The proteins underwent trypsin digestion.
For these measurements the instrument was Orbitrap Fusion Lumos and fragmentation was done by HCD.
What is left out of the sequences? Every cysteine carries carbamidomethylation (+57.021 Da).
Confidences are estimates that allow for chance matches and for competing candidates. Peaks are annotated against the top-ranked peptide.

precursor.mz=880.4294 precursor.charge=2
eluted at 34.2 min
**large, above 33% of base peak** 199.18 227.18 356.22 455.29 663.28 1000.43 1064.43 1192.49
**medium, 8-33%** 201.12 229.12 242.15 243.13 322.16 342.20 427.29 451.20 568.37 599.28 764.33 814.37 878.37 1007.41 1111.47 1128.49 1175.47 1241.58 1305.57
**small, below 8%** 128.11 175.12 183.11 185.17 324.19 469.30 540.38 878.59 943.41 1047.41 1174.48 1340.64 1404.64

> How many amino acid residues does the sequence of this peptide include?
Number of residues: 15.

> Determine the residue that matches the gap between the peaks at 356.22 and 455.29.
It works out to 99.07, which fits valine (V) (residue mass 99.07).

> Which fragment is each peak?
175.12 y1+ | 199.18 a2+ | 201.12 internal-EV-CO | 227.18 b2+ | 229.12 internal-EV | 242.15 internal-IQ | 243.13 internal-IE | 322.16 y2+ | 324.19 internal-IEV-H2O | 342.20 internal-IEV | 356.22 b3+ | 427.29 a4+ | 451.20 y3+ | 455.29 b4+ | 540.38 a5+ | 568.37 b5+ | 599.28 y5-CH4SO+ | 663.28 y5+ | 764.33 y6+ | 814.37 y7-CH4SO+ | 878.37 y7+ | 943.41 y8-CH4SO+ | 1000.43 y9-CH4SO+ | 1007.41 y8+ | 1047.41 y9-NH3+ | 1064.43 y9+ | 1128.49 y10-CH4SO+ | 1174.48 y10-H2O+ | 1175.47 y10-NH3+ | 1192.49 y10+ | 1241.58 y11-CH4SO+ | 1305.57 y11+ | 1340.64 y12-CH4SO+ | 1404.64 y12+

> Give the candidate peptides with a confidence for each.
LIEVIQGENTPDEM[Oxidation]R, probability 0.99